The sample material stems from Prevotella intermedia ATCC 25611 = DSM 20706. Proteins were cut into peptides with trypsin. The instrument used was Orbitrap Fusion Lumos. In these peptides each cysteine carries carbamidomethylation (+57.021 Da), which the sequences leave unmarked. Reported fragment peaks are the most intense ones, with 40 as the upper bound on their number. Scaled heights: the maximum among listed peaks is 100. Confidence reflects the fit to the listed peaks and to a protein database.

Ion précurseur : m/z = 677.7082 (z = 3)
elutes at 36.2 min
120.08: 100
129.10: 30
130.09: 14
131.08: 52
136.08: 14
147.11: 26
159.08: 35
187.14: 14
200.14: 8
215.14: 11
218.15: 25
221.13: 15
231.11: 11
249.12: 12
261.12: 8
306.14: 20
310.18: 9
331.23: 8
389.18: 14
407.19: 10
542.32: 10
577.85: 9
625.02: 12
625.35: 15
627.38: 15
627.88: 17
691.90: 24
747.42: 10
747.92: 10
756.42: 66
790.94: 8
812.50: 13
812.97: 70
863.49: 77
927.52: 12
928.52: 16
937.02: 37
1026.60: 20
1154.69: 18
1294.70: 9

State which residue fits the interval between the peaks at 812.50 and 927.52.
The difference is 115.02, which corresponds to aspartate (D), residue mass 115.03.

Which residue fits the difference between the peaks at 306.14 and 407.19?
Measured gap 101.05 versus residue mass 101.05: a match to threonine (T).

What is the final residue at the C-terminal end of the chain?
Lysine, written K.

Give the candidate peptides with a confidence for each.
SAFTLEEVKVDRPEVIAK
Conf.: 0.99

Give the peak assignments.
120.08  F immonium
129.10  y1-H2O
130.09  y1-NH3
131.08  a2
147.11  y1
159.08  b2
187.14  int. TL-CO
200.14  y2-H2O
215.14  int. TL
218.15  y2
221.13  int. FT-CO
231.11  int. FT-H2O
249.12  int. FT
306.14  b3
331.23  y3
389.18  b4-H2O
407.19  b4
542.32  y5-NH3
577.85  y10++
625.02  y16+++
625.35  y16+++ isotope
627.38  y11++
627.88  y11++ isotope
691.90  y12++
747.42  y13-H2O++
747.92  y13-H2O++ isotope
756.42  y13++
812.50  y7
812.97  y14++
863.49  y15++
927.52  y8
937.02  y16++
1026.60  y9
1154.69  y10